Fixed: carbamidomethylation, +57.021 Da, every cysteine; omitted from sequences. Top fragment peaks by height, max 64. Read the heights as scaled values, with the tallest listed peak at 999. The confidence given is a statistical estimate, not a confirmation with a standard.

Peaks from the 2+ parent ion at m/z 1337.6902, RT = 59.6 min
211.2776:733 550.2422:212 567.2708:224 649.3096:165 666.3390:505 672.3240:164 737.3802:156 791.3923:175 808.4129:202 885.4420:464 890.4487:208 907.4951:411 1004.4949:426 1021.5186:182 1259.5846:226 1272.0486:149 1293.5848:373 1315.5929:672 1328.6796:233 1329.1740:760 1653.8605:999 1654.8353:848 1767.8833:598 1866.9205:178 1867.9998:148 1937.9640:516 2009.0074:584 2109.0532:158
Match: QVAMHVAAVNPLALTSADVNPEAAER
Probability correct: 90%
Modified residues: none
Chemical formula: C114H188N34O38S
Monoisotopic mass: 2673.3544 Da
Matched intensity: 71%
Backbone bonds with an ion: 9 of 25
Protein match: Elongation factor Ts (tsf, Q57CX8)
Observed mass: 2673.366 Da
Residues whose order the peaks leave open: Q1-H5, P11-L14, T15-D18, V19-N20, P21-R26
Marked peaks:
672.3240 → y6
885.4420 → y8
1259.5846 → y12
1653.8605 → y16
1767.8833 → y17
1866.9205 → y18
1937.9640 → y19
2009.0074 → y20
567.2708 → b5
666.3390 → b6
737.3802 → b7
808.4129 → b8
907.4951 → b9
1021.5186 → b10
550.2422 → b5-NH3
649.3096 → b6-NH3
791.3923 → b8-NH3
890.4487 → b9-NH3
1004.4949 → b10-NH3
1328.6796 → parent-H2O^2
1329.1740 → parent-NH3^2

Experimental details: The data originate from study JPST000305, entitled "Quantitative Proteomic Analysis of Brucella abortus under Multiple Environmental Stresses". Source organism: Brucella abortus. Sample details: strain: 104-M; material: cells. The digestion used trypsin. Instrument = Q Exactive.